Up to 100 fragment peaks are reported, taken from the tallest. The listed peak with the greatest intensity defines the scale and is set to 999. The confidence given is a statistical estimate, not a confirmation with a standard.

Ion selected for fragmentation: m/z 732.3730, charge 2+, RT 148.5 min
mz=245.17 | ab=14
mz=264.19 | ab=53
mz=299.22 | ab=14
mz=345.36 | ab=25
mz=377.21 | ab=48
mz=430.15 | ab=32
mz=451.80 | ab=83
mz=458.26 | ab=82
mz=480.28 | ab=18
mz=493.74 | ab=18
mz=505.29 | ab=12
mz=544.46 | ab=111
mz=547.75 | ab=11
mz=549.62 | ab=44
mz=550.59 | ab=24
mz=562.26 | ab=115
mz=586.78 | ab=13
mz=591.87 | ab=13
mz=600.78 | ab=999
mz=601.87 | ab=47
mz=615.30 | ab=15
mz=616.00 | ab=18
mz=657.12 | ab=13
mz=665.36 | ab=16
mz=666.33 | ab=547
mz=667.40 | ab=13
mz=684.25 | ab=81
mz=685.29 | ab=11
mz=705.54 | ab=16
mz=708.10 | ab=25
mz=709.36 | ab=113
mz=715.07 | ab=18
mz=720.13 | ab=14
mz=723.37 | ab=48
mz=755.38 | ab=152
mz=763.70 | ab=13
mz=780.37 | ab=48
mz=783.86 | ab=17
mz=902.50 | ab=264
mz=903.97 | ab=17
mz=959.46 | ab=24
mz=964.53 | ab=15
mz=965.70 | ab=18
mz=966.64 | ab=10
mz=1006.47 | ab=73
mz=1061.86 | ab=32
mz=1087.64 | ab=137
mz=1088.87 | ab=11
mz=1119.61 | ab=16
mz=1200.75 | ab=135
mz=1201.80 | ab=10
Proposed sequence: [TMT6plex]-DLPEAFGQLMN
Probability: 99%
Mods: a TMT 6/10/11-plex tag on the N-terminus
Chemical formula: C62[13C]4H103N14[15N]O20S
Theoretical neutral mass: 1462.7329 Da
Precursor mass error: -1.0 ppm
Explained intensity: 54%
Bonds covered: 8 of 10
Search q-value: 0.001
From protein: Pyruvate, phosphate dikinase (PPDK, A0SNX6)
Residues: 291-301
Precursor neutral mass: 1462.731 Da
Cleavage: one end was not made by the enzyme
Assignments: y2 at 264.19 | y3 at 377.21 | y4 at 505.29 | y5 at 562.26 | y6 at 709.36 | y7 at 780.37 | y9 at 1006.47 | b1 at 345.36 | b2 at 458.26 | b4 at 684.25 | b5 at 755.38 | b6 at 902.50 | b7 at 959.46 | b8 at 1087.64 | b9 at 1200.75 | b4-18 at 666.33 | a2 at 430.15 | parent-18(2+) at 723.37 | b4-18 13C at 667.40 | b4 13C at 685.29 | b9 13C at 1201.80

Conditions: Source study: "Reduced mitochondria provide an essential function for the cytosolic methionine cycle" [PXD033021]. The biological material was derived from Paratrimastix pyriformis. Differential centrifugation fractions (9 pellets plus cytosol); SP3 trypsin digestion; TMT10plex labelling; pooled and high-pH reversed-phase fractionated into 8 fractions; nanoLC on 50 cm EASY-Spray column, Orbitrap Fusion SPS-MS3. Recorded for this sample: material: cells; tmt channels: differential centrifugation subcellular fractions (LOPIT). Digestion of the proteins employed trypsin. Setup: Orbitrap Fusion, CID. Fragment m/z values are accurate only to about 0.5.